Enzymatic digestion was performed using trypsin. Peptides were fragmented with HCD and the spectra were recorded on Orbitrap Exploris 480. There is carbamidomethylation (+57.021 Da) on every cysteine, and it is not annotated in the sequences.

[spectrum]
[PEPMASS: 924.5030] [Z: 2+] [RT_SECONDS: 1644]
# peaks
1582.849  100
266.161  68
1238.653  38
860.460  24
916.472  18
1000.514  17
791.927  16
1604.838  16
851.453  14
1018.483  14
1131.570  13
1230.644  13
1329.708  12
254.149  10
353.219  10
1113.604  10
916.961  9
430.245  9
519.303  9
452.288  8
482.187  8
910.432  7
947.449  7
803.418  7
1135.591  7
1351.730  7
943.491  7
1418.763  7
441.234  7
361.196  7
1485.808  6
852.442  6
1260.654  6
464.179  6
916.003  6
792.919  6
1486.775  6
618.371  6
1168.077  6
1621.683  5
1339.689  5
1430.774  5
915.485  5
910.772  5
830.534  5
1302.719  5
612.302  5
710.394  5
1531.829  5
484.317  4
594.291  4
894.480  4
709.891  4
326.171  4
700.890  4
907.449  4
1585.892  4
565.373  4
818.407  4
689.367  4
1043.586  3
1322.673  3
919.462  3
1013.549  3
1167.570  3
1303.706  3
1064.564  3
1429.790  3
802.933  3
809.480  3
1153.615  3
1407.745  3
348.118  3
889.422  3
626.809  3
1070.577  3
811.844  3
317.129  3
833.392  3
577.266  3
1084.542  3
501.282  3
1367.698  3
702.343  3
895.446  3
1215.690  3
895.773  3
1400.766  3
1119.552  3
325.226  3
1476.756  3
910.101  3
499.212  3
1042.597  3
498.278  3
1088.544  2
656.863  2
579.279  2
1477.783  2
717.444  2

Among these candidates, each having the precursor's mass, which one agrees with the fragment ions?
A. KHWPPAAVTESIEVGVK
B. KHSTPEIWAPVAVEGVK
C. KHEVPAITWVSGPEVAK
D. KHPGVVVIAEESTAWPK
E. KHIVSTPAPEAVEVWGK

The answer is D, KHPGVVVIAEESTAWPK.

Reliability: 0.99
Fragment ions: 430.245 (y3 +WPK), 501.282 (y4 +A), 689.367 (y6 +ST), 818.407 (y7 +E), 947.449 (y8 +E), 1018.483 (y9 +A), 1131.570 (y10 +I), 1230.644 (y11 +V), 1329.708 (y12 +V), 1485.808 (y14 +GV), 1582.849 (y15 +P), 791.927 (y15 2+), 860.460 (y16 2+ +H), 266.161 (b2 +KH), 519.303 (b5 +PGV), 618.371 (b6 +V), 717.444 (b7 +V), 830.534 (b8 +I), 1418.763 (b14), 709.891 (b14 2+), 1604.838 (b15 +W), 802.933 (b15 2+), 851.453 (b16 2+ +P), 1400.766 (b14-H2O), 700.890 (b14-H2O 2+), 916.003 (parent-NH3 2+), 254.149 (PGV internal), 353.219 (PGVV internal), 452.288 (PGVVV internal), 565.373 (PGVVVI internal), 710.394 (b14 2+ iso1)